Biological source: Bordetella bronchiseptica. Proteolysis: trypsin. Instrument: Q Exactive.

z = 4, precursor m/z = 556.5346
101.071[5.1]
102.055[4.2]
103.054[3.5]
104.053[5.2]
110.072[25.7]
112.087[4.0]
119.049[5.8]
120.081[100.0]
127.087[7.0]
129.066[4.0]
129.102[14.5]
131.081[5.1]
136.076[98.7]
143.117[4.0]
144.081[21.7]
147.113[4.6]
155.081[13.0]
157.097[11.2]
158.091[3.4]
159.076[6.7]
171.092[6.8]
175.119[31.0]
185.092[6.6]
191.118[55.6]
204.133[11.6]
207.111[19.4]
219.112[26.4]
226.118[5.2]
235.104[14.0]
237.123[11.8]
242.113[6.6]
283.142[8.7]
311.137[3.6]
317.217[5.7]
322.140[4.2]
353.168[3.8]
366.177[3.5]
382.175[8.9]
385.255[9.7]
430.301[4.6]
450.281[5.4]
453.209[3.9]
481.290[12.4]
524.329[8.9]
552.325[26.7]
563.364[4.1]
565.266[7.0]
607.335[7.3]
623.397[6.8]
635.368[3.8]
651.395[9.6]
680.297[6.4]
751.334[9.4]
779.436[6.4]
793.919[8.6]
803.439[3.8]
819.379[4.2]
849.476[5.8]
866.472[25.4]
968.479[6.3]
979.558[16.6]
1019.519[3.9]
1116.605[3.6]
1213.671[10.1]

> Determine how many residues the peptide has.
21 residues long.

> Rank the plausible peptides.
AFYASPGAGTSPHLSSELFKR - 0.99

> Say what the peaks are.
101.07 is internal GA-CO, 102.06 is E immonium, 110.07 is H immonium, 112.09 is R-NH3 immonium, 120.08 is F immonium, 127.09 is internal PG-CO, 129.07 is internal GA, 131.08 is internal AS-CO, 136.08 is Y immonium, 155.08 is internal PG, 157.10 is internal SP-CO, 158.09 is y1-NH3, 159.08 is internal AS, 175.12 is y1, 185.09 is internal SP, 191.12 is a2, 219.11 is b2, 226.12 is internal PGA, 242.11 is internal SPG, 283.14 is internal FY-CO, 311.14 is internal FY, 322.14 is internal YAS, 382.18 is b3, 450.28 is y3, 453.21 is b4, 563.36 is y4, 607.34 is y10++, 779.44 is y6, 793.92 is y15++, 866.47 is y7, 979.56 is y8, 1116.61 is y9, 1213.67 is y10
Likely interfering peptide: RGGPLAVTDC(+57.02)NVLLGK/3 at m/z 557.31, with 147.11 is y1, 204.13 is y2, 317.22 is y3, 430.30 is y4, 481.29 is b5, 552.33 is b6, 651.40 is b7, 803.44 is y7, 1019.52 is y9